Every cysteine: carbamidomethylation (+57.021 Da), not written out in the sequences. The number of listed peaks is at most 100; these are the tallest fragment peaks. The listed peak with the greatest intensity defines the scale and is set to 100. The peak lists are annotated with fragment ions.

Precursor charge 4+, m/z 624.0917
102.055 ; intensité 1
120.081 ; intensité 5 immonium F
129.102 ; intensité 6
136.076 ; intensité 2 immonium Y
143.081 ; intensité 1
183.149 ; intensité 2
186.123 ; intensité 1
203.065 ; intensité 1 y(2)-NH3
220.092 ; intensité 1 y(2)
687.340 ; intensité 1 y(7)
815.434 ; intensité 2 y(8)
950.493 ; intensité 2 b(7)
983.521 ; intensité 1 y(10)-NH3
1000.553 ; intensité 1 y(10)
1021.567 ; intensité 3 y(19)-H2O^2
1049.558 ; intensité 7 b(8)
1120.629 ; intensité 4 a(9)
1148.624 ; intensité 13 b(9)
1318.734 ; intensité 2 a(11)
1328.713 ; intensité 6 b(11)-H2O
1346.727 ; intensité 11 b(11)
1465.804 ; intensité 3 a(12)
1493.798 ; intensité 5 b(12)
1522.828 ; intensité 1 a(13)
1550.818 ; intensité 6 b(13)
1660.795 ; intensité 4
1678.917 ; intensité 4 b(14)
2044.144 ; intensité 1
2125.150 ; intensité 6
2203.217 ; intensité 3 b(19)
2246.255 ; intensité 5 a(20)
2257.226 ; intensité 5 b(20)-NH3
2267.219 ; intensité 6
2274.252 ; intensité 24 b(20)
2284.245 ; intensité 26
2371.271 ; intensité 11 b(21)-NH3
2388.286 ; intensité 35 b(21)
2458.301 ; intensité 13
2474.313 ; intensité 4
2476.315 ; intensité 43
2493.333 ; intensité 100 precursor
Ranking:
1. YNRRFVNVVPTFGKKKGPNANS	99%
Formula: C112H177N35O30 | Precursor mass error: -0.9 ppm | Matched intensity: 70% | Protein's organism: Mus musculus | Measured neutral mass: 2492.338 Da

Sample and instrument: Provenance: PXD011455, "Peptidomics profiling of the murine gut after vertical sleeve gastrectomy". This sample is of Mus musculus origin. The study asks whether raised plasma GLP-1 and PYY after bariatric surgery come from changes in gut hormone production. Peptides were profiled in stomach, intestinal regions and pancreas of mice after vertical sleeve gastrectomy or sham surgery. Conditions of this sample: extract: 80% acetonitrile supernatant, HLB solid phase extraction, reduced and alkylated peptides. Digestion enzyme: none used. Instrument for these spectra: Q Exactive.